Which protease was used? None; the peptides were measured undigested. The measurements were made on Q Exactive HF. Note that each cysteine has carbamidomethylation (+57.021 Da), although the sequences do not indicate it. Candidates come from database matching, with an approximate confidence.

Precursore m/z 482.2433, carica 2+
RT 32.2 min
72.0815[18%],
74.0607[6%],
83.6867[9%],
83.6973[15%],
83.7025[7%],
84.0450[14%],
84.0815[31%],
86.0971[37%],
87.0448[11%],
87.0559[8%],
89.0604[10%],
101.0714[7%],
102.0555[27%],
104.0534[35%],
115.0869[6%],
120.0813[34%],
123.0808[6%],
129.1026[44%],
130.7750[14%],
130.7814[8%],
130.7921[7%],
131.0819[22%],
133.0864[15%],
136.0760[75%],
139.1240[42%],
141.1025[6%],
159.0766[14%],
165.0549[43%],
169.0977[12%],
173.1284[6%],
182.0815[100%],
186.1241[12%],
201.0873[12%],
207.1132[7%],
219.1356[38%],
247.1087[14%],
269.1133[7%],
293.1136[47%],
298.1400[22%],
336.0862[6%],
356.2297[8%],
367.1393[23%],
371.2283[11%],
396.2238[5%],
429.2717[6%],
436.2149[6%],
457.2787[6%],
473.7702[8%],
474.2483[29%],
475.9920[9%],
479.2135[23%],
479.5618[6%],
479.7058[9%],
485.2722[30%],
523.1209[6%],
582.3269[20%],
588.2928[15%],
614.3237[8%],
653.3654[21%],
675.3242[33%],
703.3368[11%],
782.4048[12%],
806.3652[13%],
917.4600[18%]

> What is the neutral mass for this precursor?
M = (m/z − 1.00728) × 2 = 962.472 Da.

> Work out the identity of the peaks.
72.08 (Imm-V); 84.05 (Imm-E-H2O); 84.08 (Imm-K-NH3); 102.06 (Imm-E); 136.08 (Imm-Y); 169.10 (b2-NH3); 182.08 (y1); 186.12 (b2); 293.11 (y2-H2O); 298.14 (internal AEP); 356.23 (b4); 457.28 (a5); 479.21 (y4); 485.27 (b5); 582.33 (b6); 653.37 (b7); 782.40 (b8)

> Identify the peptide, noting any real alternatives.
GKVAEPAEY - 99%

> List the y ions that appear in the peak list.
y1 and y4.

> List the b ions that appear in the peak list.
b2, b4, b5, b6, b7 and b8.

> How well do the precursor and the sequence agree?
Error +1.2 ppm vs. calculated m/z 482.2427.